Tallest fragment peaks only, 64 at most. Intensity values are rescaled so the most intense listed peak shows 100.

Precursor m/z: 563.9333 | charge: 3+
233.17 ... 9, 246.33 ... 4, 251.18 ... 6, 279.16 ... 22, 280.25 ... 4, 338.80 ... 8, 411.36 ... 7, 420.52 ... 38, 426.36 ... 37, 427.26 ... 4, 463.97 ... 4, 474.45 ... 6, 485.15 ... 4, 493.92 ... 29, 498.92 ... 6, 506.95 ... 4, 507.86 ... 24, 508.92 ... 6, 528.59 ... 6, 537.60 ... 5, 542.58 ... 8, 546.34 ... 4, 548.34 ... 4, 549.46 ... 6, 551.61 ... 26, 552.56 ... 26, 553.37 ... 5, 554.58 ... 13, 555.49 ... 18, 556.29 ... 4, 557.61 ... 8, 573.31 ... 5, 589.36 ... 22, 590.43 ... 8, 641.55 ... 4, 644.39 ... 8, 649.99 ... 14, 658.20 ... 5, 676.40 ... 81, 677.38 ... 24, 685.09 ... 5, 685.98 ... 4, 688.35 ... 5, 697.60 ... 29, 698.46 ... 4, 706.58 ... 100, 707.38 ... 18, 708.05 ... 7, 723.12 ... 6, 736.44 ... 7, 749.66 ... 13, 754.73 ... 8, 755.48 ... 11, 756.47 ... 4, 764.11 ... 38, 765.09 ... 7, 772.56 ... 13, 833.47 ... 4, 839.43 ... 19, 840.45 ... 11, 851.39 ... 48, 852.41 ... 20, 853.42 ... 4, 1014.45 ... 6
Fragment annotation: 246.33 is y2, 474.45 is y4, 589.36 is y5, 676.40 is y6, 338.80 is y6^2+, 839.43 is y7, 420.52 is y7^2+, 649.99 is y11^2+, 706.58 is y12^2+, 764.11 is y13^2+, 279.16 is b2, 736.44 is b6, 851.39 is b7, 426.36 is b7^2+, 1014.45 is b8, 507.86 is b8^2+, 551.61 is b9^2+, 772.56 is b13^2+, 697.60 is y12-H2O^2+, 251.18 is a2, 590.43 is y5 M+1, 677.38 is y6 M+1, 840.45 is y7 M+1, 852.41 is b7 M+1
Peptide: YDIKDTDYSDDLVK
Estimated confidence: 99%
Theoretical neutral mass: 1688.7781 Da
Matched intensity: 67%
Bonds covered: 10 of 13
Neutral mass: 1688.778 Da

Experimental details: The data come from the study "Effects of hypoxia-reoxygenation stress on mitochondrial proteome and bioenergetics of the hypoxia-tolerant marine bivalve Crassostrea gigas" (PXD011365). The analysed material came from Magallana gigas. Peptides were generated by digestion with trypsin. Ion dissociation was performed by CID. Fragment tolerance: 0.5 m/z.